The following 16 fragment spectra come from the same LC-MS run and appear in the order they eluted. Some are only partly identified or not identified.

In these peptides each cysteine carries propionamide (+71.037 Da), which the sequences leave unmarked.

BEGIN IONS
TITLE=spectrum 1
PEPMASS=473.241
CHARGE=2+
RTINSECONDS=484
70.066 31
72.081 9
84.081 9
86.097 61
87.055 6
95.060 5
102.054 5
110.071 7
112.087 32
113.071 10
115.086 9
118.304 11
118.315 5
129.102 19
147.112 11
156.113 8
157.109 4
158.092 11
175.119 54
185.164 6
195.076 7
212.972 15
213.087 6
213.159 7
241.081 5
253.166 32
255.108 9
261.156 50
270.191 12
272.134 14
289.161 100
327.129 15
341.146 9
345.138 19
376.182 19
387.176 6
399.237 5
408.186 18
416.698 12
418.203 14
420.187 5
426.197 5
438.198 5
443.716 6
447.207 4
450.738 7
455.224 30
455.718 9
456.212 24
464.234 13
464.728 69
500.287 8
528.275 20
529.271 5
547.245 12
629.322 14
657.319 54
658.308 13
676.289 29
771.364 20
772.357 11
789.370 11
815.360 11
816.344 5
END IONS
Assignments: immonium L/I = 86.097 | immonium N = 87.055 | immonium E = 102.054 | immonium R-NH3 = 112.087 | y1-H2O+ = 157.109 | y1-NH3+ = 158.092 | y1+ = 175.119 | b2-NH3+ = 253.166 | b2+ = 270.191 | y2-NH3+ = 272.134 | y2+ = 289.161 | b3+ = 399.237 | y6-NH3++ = 408.186 | y6++ = 416.698 | y3+ = 418.203 | parent-H2O++ = 464.234 | parent-NH3++ = 464.728 | b4+ = 528.275 | y4+ = 547.245 | a5+ = 629.322 | b5+ = 657.319 | y5+ = 676.289 | b6+ = 771.364 | y6-NH3+ = 815.360
What it could be: {"LREEENR": 0.99}
Modified residues: none
Calculated mass: 944.4676 Da
Intensity explained: 58%

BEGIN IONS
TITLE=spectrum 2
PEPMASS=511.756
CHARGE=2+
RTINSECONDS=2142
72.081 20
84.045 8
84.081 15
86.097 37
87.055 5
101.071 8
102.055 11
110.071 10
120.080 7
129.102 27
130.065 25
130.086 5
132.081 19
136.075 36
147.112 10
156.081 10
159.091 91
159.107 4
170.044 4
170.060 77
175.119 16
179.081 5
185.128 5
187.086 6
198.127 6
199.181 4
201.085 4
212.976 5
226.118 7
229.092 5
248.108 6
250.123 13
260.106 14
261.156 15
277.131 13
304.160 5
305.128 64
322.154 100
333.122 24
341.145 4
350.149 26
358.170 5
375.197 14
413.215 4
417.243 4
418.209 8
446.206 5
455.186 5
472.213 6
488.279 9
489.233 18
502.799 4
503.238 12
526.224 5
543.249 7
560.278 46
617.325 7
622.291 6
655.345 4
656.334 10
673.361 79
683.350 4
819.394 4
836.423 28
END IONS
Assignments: immonium K-NH3 = 84.081 | immonium L/I = 86.097 | immonium N = 87.055 | y1-H2O+ = 129.102 | y1-NH3+ = 130.086 | immonium Y = 136.075 | y1+ = 147.112 | immonium W = 159.091 | LA internal = 185.128 | NN internal = 229.092 | y2+ = 261.156 | a2+ = 322.154 | b2+ = 350.149 | y3-NH3+ = 358.170 | y3+ = 375.197 | LANN internal = 413.215 | y4-NH3+ = 472.213 | parent-NH3++ = 503.238 | y5-NH3+ = 543.249 | y5+ = 560.278 | y6-NH3+ = 656.334 | y6+ = 673.361 | y7-NH3+ = 819.394 | y7+ = 836.423
What it could be: {"WYLANNNK": 0.99}
Modified residues: none
Calculated mass: 1021.4981 Da
Intensity explained: 55%
Likely interfering peptide: VGGHAAEYGAEALER, charge 3, m/z 510.58; its peaks: y1+ = 175.119 | y2+ = 304.160 | y3+ = 417.243 | y4+ = 488.279 | y5+ = 617.325 | b7+ = 622.291

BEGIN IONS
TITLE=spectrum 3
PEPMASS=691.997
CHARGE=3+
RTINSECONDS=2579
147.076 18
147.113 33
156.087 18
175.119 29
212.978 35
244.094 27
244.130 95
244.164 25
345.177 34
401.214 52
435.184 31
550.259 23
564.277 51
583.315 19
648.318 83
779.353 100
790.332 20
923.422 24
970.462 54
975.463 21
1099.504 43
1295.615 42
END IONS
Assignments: y1+ = 175.119 | DK internal = 244.130 | b3+ = 345.177 | y3+ = 401.214 | DGVY internal = 435.184 | y8++ = 550.259 | y4+ = 564.277 | y10++ = 648.318 | b7+ = 779.353 | y7+ = 970.462 | y8+ = 1099.504 | y10+ = 1295.615
What it could be: {"KTDGVYDPVEYDKYPER": 0.90}
Modified residues: none
Calculated mass: 2072.9691 Da
Intensity explained: 72%

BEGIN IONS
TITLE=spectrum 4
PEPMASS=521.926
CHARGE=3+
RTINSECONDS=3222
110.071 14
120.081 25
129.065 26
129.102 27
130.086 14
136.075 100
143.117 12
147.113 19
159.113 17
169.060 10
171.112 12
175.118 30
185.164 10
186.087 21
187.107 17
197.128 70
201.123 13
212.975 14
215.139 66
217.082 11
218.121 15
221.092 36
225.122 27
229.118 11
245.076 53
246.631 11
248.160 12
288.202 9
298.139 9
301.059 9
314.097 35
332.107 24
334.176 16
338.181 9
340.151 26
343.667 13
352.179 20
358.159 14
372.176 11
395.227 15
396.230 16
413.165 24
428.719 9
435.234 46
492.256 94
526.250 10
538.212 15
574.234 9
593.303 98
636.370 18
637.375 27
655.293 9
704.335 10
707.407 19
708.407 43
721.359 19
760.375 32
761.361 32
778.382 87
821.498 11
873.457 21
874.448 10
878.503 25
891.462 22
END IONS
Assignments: immonium Y = 136.075 | LG-CO internal = 143.117 | SV-CO internal = 159.113 | LG internal = 171.112 | y1+ = 175.118 | GQ internal = 186.087 | SV internal = 187.107 | ID-CO internal = 201.123 | a2+ = 215.139 | ES internal = 217.082 | y3++ = 218.121 | b2-H2O+ = 225.122 | ID internal = 229.118 | DE internal = 245.076 | y4++ = 246.631 | DES-H2O internal = 314.097 | DES internal = 332.107 | y2+ = 338.181 | b3-H2O+ = 340.151 | y6-H2O++ = 352.179 | b3+ = 358.159 | y3+ = 435.234 | y4+ = 492.256 | b5+ = 574.234 | y5+ = 593.303 | b6-H2O+ = 655.293 | y6-NH3+ = 704.335 | y6+ = 721.359 | y7-H2O+ = 760.375 | y7-NH3+ = 761.361 | y7+ = 778.382 | y8-H2O+ = 873.457 | y8-NH3+ = 874.448 | y8+ = 891.462
What it could be: {"EIDESVLGQTGPYR": 0.99}
Modified residues: none
Calculated mass: 1562.7577 Da
Intensity explained: 64%

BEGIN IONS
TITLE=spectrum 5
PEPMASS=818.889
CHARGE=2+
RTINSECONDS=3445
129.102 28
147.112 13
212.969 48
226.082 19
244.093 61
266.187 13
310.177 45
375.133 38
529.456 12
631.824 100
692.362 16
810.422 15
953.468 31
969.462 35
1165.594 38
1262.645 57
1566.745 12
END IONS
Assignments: y1-H2O+ = 129.102 | y1+ = 147.112 | b2-H2O+ = 226.082 | b2+ = 244.093 | y2+ = 310.177 | b3+ = 375.133 | y12++ = 631.824 | y6+ = 692.362 | y9+ = 969.462 | y11+ = 1165.594 | y12+ = 1262.645
What it could be: {"QDMPPVGGYGPIDYK": 0.99}
Modified residues: none
Calculated mass: 1635.7603 Da
Intensity explained: 77%

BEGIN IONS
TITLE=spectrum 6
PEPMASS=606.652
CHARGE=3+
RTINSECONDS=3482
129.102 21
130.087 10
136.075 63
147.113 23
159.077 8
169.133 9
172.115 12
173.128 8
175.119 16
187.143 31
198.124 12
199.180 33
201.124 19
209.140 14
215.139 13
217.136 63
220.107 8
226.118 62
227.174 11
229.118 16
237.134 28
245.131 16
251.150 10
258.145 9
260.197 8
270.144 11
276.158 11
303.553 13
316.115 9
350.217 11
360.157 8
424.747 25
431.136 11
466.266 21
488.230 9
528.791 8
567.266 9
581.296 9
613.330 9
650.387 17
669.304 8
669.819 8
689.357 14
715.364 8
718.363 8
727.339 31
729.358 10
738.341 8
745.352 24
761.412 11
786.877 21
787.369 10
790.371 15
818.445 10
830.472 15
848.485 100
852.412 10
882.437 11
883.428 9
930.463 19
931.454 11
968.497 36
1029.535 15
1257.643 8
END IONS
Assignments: y1-H2O+ = 129.102 | y1-NH3+ = 130.087 | y1+ = 147.113 | y2-NH3+ = 201.124 | a2+ = 217.136 | GPA internal = 226.118 | b2+ = 245.131 | PAT internal = 270.144 | y8++ = 424.747 | y4+ = 466.266 | y10-NH3++ = 528.791 | y6+ = 650.387 | b8-H2O+ = 727.339 | b8+ = 745.352 | y8-H2O+ = 830.472 | y8+ = 848.485
What it could be: {"FPSSGPATPQPTALTFAK": 0.90}
Modified residues: none
Calculated mass: 1816.9359 Da
Intensity explained: 42%
Likely interfering peptide: MLDAEDIVNTARPDEK, charge 3, m/z 606.30; its peaks: y2+ = 276.158 | b3+ = 360.157 | y8+ = 930.463 | y9+ = 1029.535 | y11+ = 1257.643

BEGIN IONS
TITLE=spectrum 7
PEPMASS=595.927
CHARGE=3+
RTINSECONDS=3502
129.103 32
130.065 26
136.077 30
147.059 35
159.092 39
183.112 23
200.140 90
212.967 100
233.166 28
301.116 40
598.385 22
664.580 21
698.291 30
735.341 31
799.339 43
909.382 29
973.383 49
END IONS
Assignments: immonium W = 159.092 | a2+ = 200.140 | NDA internal = 301.116 | y5+ = 698.291 | y6-CH4SO+ = 735.341 | y6+ = 799.339 | y7+ = 973.383
What it could be: {"NINDAWVCTNDM(+15.99)FR": 0.60, "anything else": 0.40}

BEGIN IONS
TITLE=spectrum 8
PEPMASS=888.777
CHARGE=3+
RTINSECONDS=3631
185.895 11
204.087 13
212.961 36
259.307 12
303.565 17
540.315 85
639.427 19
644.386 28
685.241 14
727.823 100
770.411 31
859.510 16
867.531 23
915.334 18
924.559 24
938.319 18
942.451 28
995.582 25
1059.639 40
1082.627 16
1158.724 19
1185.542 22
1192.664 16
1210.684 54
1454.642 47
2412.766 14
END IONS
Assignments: y6+ = 540.315 | b7+ = 639.427 | y16++ = 727.823 | y8+ = 770.411 | b9+ = 867.531 | b10+ = 924.559 | y10+ = 942.451 | b11+ = 995.582 | b12+ = 1082.627 | y13+ = 1185.542 | b13-H2O+ = 1192.664 | b13+ = 1210.684 | y16+ = 1454.642
What it could be: {"KGALVGLLDGASQPGDGGEGDTEPPAGAK": 0.90}
Modified residues: none
Calculated mass: 2663.3039 Da
Intensity explained: 66%

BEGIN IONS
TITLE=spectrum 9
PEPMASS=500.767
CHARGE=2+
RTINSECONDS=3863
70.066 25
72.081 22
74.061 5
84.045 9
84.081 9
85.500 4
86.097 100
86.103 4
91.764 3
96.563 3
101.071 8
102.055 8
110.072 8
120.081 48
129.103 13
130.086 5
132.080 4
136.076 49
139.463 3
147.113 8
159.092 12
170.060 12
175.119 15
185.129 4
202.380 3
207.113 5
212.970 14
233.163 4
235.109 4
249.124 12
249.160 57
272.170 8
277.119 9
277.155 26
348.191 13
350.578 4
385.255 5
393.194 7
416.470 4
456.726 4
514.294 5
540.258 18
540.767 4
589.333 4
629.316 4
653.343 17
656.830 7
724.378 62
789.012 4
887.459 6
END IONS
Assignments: immonium L/I = 86.097 | immonium F = 120.081 | immonium Y = 136.076 | y1+ = 175.119 | AL internal = 185.129 | YA-CO internal = 207.113 | YA internal = 235.109 | a2+ = 249.160 | b2+ = 277.155 | b3+ = 348.191 | y3+ = 393.194 | y4+ = 540.258 | y5+ = 653.343 | y6+ = 724.378
What it could be: {"LYALFMSR": 0.99}
Modified residues: none
Calculated mass: 999.5212 Da
Intensity explained: 61%

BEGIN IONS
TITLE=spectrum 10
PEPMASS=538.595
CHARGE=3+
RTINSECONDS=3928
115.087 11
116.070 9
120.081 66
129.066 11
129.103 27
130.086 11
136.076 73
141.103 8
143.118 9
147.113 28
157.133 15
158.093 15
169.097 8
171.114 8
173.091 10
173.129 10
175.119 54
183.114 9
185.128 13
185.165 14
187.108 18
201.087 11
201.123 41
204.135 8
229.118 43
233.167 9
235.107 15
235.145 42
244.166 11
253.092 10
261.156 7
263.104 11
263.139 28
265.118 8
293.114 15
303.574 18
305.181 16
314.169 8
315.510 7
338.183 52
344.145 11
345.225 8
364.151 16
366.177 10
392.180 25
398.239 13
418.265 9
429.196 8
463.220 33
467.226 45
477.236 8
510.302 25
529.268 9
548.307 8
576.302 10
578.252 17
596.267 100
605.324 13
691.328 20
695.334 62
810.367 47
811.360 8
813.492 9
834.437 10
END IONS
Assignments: immonium Y = 136.076 | AI-CO internal = 157.133 | y1-NH3+ = 158.093 | EA-CO internal = 173.091 | y1+ = 175.119 | AI internal = 185.128 | EA internal = 201.087 | ID-CO internal = 201.123 | ID internal = 229.118 | a2+ = 235.145 | b2+ = 263.139 | YE-CO internal = 265.118 | YE internal = 293.114 | EAI internal = 314.169 | y2+ = 338.183 | DLD internal = 344.145 | YEA internal = 364.151 | b3+ = 392.180 | EAID internal = 429.196 | b4+ = 463.220 | y3+ = 467.226 | YEAI internal = 477.236 | a5+ = 548.307 | b5+ = 576.302 | y4-H2O+ = 578.252 | y4+ = 596.267 | b6+ = 691.328 | y5+ = 695.334 | y6+ = 810.367
What it could be: {"VYEAIDLDVEEYR": 0.99}
Modified residues: none
Calculated mass: 1612.7621 Da
Intensity explained: 64%

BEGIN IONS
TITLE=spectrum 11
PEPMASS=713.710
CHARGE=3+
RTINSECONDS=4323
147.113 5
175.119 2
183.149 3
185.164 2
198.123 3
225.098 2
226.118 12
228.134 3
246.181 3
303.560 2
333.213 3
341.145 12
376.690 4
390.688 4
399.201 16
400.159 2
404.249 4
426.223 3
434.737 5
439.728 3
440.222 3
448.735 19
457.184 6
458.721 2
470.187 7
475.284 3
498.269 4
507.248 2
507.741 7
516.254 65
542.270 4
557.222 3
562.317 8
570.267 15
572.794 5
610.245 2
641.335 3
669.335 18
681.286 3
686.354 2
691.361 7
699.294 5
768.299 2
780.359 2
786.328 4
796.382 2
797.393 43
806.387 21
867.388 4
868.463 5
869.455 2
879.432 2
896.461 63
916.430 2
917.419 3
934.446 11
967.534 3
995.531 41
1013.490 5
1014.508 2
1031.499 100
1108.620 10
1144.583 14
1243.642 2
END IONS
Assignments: y1+ = 147.113 | PQ-CO internal = 198.123 | PQ internal = 226.118 | VQ internal = 228.134 | y2+ = 246.181 | y3+ = 333.213 | PQD internal = 341.145 | b7-NH3++ = 390.688 | b7++ = 399.201 | b3+ = 400.159 | y4+ = 404.249 | b8-H2O++ = 439.728 | b8-NH3++ = 440.222 | b8++ = 448.735 | b4+ = 457.184 | y9-H2O++ = 458.721 | PQDE internal = 470.187 | y5+ = 475.284 | b9++ = 498.269 | y10-H2O++ = 507.248 | y10-NH3++ = 507.741 | y10++ = 516.254 | a5+ = 542.270 | PQDES internal = 557.222 | y6+ = 562.317 | b5+ = 570.267 | y11++ = 572.794 | a6+ = 641.335 | b6+ = 669.335 | y7+ = 691.361 | b7-NH3+ = 780.359 | b7+ = 797.393 | y8+ = 806.387 | a8+ = 868.463 | b8-NH3+ = 879.432 | b8+ = 896.461 | y9-H2O+ = 916.430 | y9-NH3+ = 917.419 | y9+ = 934.446 | a9+ = 967.534 | b9+ = 995.531 | y10-H2O+ = 1013.490 | y10+ = 1031.499 | b10+ = 1108.620 | y11+ = 1144.583 | y12+ = 1243.642
What it could be: {"DFHGLVQVVIPQDESAASVK": 0.99}
Modified residues: none
Calculated mass: 2138.1008 Da
Intensity explained: 92%

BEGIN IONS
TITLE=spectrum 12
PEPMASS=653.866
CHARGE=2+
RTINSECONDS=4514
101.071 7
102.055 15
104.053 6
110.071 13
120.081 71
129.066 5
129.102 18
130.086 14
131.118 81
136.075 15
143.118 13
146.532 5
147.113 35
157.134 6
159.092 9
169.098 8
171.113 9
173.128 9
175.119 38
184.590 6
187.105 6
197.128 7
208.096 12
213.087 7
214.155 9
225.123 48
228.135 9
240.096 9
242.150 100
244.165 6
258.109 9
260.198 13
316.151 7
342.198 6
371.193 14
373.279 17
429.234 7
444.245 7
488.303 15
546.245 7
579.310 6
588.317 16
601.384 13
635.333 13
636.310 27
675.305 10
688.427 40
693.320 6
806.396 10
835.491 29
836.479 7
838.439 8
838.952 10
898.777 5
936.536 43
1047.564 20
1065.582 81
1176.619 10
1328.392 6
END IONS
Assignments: immonium Q = 101.071 | immonium E = 102.055 | immonium F = 120.081 | y1-H2O+ = 129.102 | y1-NH3+ = 130.086 | y1+ = 147.113 | a2+ = 214.155 | b2-NH3+ = 225.123 | QE-H2O internal = 240.096 | b2+ = 242.150 | QE internal = 258.109 | y2+ = 260.198 | SLD internal = 316.151 | b3+ = 371.193 | y3+ = 373.279 | SLDL internal = 429.234 | y4+ = 488.303 | y10-H2O++ = 588.317 | y5+ = 601.384 | y6+ = 688.427 | y7+ = 835.491 | y8+ = 936.536 | y9-H2O+ = 1047.564 | y9+ = 1065.582 | y10-NH3+ = 1176.619
What it could be: {"LQETFSLDLLK": 0.99}
Modified residues: none
Calculated mass: 1305.7180 Da
Intensity explained: 62%

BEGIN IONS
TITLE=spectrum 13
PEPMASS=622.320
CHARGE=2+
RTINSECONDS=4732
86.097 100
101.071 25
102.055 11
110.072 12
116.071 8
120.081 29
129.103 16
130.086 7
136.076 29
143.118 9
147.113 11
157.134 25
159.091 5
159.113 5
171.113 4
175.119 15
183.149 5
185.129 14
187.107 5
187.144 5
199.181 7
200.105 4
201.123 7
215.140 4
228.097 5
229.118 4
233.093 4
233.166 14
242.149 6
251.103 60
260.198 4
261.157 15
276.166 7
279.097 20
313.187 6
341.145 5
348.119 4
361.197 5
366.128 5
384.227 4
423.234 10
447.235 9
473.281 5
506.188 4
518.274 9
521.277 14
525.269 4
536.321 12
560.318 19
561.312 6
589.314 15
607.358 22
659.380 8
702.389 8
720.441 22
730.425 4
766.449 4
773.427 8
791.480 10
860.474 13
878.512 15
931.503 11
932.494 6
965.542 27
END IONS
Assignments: immonium L/I = 86.097 | immonium F = 120.081 | immonium Y = 136.076 | AL-CO internal = 157.134 | y1+ = 175.119 | AL internal = 185.129 | a2+ = 251.103 | y2+ = 276.166 | b2+ = 279.097 | b3-H2O+ = 348.119 | b3+ = 366.128 | y3+ = 423.234 | b5-H2O+ = 506.188 | y4+ = 536.321 | y5+ = 607.358 | y6+ = 720.441 | y7+ = 791.480 | y8+ = 878.512 | y9+ = 965.542
What it could be: {"DYSSALALFTR": 0.99}
Modified residues: none
Calculated mass: 1242.6245 Da
Intensity explained: 54%

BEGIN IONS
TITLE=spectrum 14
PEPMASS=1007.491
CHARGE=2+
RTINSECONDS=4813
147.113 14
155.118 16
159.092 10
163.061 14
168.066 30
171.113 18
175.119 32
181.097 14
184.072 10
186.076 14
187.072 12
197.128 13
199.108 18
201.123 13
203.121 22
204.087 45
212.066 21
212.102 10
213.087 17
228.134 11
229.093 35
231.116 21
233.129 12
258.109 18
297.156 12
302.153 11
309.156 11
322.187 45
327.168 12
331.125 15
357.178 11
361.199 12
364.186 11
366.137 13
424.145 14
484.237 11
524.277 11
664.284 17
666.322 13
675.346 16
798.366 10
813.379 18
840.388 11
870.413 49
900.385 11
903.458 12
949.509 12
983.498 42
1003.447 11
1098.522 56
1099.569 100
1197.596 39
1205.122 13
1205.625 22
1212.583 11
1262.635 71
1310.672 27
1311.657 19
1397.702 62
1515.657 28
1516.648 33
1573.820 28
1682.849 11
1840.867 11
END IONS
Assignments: y1+ = 147.113 | immonium W = 159.092 | b2-NH3+ = 212.066 | b2+ = 229.093 | b4-NH3+ = 424.145 | y5+ = 675.346 | y7+ = 903.458 | y9+ = 1099.569 | y10+ = 1262.635 | y13+ = 1573.820
What it could be: {"NNPDPTIYPVLDWNDIK": 0.90}
Modified residues: none
Calculated mass: 2012.9844 Da
Intensity explained: 23%

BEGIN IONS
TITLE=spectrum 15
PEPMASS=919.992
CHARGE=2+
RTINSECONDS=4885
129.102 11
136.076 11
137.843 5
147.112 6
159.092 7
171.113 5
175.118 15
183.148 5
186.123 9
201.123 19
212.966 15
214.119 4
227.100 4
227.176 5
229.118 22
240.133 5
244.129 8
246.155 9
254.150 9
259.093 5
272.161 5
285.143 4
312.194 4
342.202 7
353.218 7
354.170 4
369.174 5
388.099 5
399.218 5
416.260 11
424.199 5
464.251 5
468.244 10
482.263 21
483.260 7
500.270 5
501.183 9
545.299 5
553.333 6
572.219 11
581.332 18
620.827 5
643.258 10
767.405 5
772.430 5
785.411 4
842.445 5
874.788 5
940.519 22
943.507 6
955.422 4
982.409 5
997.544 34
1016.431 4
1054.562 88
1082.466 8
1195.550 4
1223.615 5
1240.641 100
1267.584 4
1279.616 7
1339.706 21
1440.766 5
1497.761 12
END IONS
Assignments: immonium W = 159.092 | LG internal = 171.113 | y1+ = 175.118 | a2+ = 201.123 | IL internal = 227.176 | b2+ = 229.118 | y2+ = 246.155 | LGT-H2O internal = 254.150 | LGT internal = 272.161 | b3+ = 342.202 | b4+ = 399.218 | y4+ = 416.260 | b5-H2O+ = 482.263 | b5+ = 500.270 | y5+ = 545.299 | b6-H2O+ = 581.332 | y12++ = 620.827 | b7-H2O+ = 767.405 | y7+ = 772.430 | b7+ = 785.411 | b8+ = 842.445 | y9+ = 940.519 | y10+ = 997.544 | y11+ = 1054.562 | y12-NH3+ = 1223.615 | y12+ = 1240.641 | y13+ = 1339.706 | y14+ = 1440.766
What it could be: {"DILGTVWGGPANLEAVAR": 0.99}
Modified residues: none
Calculated mass: 1837.9686 Da
Intensity explained: 66%

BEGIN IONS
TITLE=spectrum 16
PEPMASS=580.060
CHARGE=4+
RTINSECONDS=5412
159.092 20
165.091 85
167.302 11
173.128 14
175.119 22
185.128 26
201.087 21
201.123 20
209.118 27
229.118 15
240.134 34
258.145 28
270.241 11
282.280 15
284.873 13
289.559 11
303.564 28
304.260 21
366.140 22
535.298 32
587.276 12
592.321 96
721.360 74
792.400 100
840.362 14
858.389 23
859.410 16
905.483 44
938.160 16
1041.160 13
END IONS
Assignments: immonium W = 159.092 | y1+ = 175.119 | AL internal = 185.128 | AE internal = 201.087 | a2+ = 201.123 | b2+ = 229.118 | LGS-H2O internal = 240.134 | LGS internal = 258.145 | y4+ = 535.298 | b5+ = 587.276 | y5+ = 592.321 | y6+ = 721.360 | y7+ = 792.400 | b8+ = 858.389 | y8+ = 905.483
What it could be: {"LDWATAEALALGSLLAEGFNVR": 0.90}
Modified residues: none
Calculated mass: 2316.2114 Da
Intensity explained: 64%

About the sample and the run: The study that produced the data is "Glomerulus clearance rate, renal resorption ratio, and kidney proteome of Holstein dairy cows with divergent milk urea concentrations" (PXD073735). The sample was taken from Bos taurus. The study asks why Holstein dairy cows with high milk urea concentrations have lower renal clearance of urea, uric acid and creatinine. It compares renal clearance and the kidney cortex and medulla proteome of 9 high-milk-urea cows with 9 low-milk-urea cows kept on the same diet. Recorded for this sample: strain: German Holstein; material: kidney cortex and medulla; medium: total mixed ration, 15% crude protein. Digested with trypsin. The mass spectrometer was Q Exactive HF.